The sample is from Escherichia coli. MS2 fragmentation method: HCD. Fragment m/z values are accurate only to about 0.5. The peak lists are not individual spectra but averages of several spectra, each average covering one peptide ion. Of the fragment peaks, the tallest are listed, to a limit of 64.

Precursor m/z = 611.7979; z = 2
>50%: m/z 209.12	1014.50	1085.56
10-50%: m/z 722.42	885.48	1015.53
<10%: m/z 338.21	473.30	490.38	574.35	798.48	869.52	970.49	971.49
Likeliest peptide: HAEYMTTLTR (confidence 0.99)
Formula: C52H83N15O17S
Cleavages seen: 5 of 9
From protein: ATP-dependent dethiobiotin synthetase BioD 1 (bioD1, P13000)
Taxon: Escherichia coli
Order not fixed by the main ion series: M5-T6, T7-R10
What each peak is: 490.38 is y4, 722.42 is y6, 885.48 is y7, 1014.50 is y8, 1085.56 is y9, 209.12 is b2, 338.21 is b3, 574.35 is y5-NH3, 1015.53 is y8 iso1